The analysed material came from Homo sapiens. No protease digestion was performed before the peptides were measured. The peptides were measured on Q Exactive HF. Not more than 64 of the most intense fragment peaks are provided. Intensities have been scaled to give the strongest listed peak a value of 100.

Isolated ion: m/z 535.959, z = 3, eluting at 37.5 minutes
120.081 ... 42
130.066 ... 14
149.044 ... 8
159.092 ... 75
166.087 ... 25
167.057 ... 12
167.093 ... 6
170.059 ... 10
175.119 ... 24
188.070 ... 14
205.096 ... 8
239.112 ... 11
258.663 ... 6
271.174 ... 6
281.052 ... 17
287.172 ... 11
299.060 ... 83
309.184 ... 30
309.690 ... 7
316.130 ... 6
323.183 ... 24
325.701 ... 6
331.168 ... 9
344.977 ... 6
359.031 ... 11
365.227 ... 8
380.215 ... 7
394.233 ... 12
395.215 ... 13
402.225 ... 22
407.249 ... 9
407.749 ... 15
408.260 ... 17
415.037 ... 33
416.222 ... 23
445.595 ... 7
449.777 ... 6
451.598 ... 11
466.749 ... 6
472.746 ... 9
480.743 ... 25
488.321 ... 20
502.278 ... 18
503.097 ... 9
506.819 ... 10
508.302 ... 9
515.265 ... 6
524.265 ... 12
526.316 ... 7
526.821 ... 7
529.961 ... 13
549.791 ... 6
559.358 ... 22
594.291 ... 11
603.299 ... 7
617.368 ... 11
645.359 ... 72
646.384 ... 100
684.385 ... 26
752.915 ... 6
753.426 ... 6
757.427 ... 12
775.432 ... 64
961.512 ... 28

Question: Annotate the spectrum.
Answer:
mz,ion
175.119,y1
488.321,y4
559.358,y5
646.384,y6
775.432,y7
961.512,y8
549.791,y9 2+
684.385,y11 2+
752.915,y12 2+
502.278,y12 3+
239.112,b2
395.215,b3
508.302,b4
645.359,b5
323.183,b5 2+
416.222,b6 2+
480.743,b7 2+
524.265,b8 2+
603.299,b10 2+
271.174,y2-NH3
757.427,y7-H2O
472.746,y8-NH3 2+
594.291,b10-H2O 2+
617.368,a5
529.961,precursor-H2O 3+
316.130,int(WE)
407.249,int(HRI)
159.092,imm(W)

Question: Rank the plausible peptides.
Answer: THRIHWESASLLR
Est. probability: 99%
Next best: n/a